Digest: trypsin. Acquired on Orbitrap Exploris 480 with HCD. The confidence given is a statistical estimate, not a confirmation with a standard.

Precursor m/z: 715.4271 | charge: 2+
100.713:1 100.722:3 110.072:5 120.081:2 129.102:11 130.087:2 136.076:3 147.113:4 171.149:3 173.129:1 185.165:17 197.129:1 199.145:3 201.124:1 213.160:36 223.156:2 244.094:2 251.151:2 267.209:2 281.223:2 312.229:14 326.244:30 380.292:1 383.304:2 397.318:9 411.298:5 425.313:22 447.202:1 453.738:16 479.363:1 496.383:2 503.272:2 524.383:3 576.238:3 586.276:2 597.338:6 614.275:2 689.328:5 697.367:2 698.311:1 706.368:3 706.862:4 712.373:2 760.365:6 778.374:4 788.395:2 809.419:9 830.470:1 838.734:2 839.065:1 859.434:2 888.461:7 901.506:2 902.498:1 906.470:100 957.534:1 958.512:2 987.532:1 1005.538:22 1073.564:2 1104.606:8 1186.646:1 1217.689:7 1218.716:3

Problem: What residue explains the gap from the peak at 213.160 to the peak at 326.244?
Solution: The residue matching the gap of 113.084 is leucine or isoleucine (L/I), residue mass 113.084.

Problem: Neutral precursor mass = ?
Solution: 1428.840 Da = 2 × (m/z − 1.00728).

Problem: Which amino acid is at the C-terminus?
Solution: K = lysine.

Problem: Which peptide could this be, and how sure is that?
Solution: LVLVVPPDHELAK
Reliability: near certain, 99%

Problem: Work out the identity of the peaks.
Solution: 147.113 y1+ | 597.338 y5+ | 809.419 y7+ | 906.470 y8+ | 453.738 y8++ | 1005.538 y9+ | 503.272 y9++ | 1104.606 y10+ | 1217.689 y11+ | 213.160 b2+ | 326.244 b3+ | 425.313 b4+ | 524.383 b5+ | 129.102 y1-H2O+ | 130.087 y1-NH3+ | 201.124 y2-NH3+ | 888.461 y8-H2O+ | 987.532 y9-H2O+ | 185.165 a2+ | 397.318 a4+ | 496.383 a5+ | 171.149 internal VV-CO | 197.129 internal VP | 199.145 internal VV | 312.229 internal VLV | 411.298 internal VLVV | 447.202 internal PPDH | 576.238 internal PPDHE | 689.328 internal PPDHEL | 110.072 H immonium

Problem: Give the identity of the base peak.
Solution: What appears at m/z 906.470 is y8+, namely the last 8 residues (PPDHELAK), charge 1+.

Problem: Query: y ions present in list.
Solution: y1, y5, y7, y8, y9, y10 and y11.